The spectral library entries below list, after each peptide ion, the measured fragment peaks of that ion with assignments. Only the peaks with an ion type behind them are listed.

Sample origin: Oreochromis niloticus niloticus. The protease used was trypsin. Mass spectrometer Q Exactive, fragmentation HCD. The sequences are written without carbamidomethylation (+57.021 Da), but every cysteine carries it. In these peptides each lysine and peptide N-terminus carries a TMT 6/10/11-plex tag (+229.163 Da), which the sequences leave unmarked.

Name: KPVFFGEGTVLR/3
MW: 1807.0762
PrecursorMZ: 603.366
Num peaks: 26
102.055 4 imm(E)
112.087 4 imm(R-NH3)
120.081 100 imm(F)
158.092 10 y(1)-NH3
175.119 32 y(1)
230.170 89 cleaved tag
271.176 6 y(2)-NH3
288.202 5 y(2)
294.217 16 b(1)++
342.744 4 b(2)++
392.278 10 b(3)++
465.812 9 b(4)++
539.346 6 b(5)++
545.340 10 y(5)
559.434 3 a(1)
567.858 7 b(6)++
587.428 8 b(1)
597.358 4 p-H2O+++
632.380 6 b(7)++
660.890 11 b(8)++
702.409 5 b(9)-H2O++
711.412 9 b(9)++
731.405 10 y(7)
878.473 9 y(8)
1025.540 10 y(9)
1221.661 23 y(11)
Match confidence: confident, 99%

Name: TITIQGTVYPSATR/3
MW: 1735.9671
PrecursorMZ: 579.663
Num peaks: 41
101.071 35 imm(Q)
136.076 55 imm(Y)
157.097 4 int PS-CO
158.092 10 y(1)-NH3
159.076 6 int GT
167.082 5 int PS-H2O
175.119 29 y(1)
185.092 7 int PS
186.087 6 int QG
230.170 100 cleaved tag
238.118 8 int PSA-H2O
242.150 5 int IQ
256.129 7 int PSA
259.140 8 y(2)-NH3
266.147 16 y(5)++
303.222 4 a(1)
331.217 24 b(1)
339.165 4 y(6)-NH3++
347.204 5 y(3)
416.307 6 a(2)
434.235 17 y(4)
444.302 33 b(2)
513.276 5 y(5)-H2O
514.261 13 y(5)-NH3
517.354 5 a(3)
527.339 31 b(3)-H2O
531.289 81 y(5)
545.349 93 b(3)
630.440 8 a(4)
640.424 13 b(4)-H2O
658.434 44 b(4)
677.324 6 y(6)-NH3
694.352 50 y(6)
786.492 16 b(5)
793.420 17 y(7)
843.513 11 b(6)
894.469 5 y(8)
926.550 17 b(7)-H2O
933.477 7 y(9)-H2O
944.561 7 b(7)
951.488 21 y(9)
Match confidence: confident, 99%

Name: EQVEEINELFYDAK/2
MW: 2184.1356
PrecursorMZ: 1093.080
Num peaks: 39
102.056 2 imm(E)
120.081 4 imm(F)
136.076 2 imm(Y)
230.171 76 cleaved tag
244.094 8 int NE
259.092 2 int EE
331.218 15 a(1)
357.178 2 int QVE
359.213 37 b(1)
376.277 34 y(1)
447.314 100 y(2)
459.277 9 a(2)
486.222 3 int QVEE
487.273 38 b(2)
558.346 14 a(3)
562.341 19 y(3)
586.343 23 b(3)
687.391 8 a(4)
715.385 28 b(4)
725.405 23 y(4)
816.434 9 a(5)
844.428 44 b(5)
872.473 17 y(5)
929.514 3 a(6)
957.511 20 b(6)
985.558 12 y(6)
1071.553 14 b(7)
1084.071 9 p-H2O++
1084.568 14 p-NH3++
1114.600 2 y(7)
1115.595 2 y(7) isotope
1200.595 20 b(8)
1228.644 15 y(8)
1313.685 14 b(9)
1341.721 10 y(9)
1460.742 4 b(10)
1470.769 6 y(10)
1599.810 7 y(11)
1738.837 12 b(12)
Match confidence: confident, 99%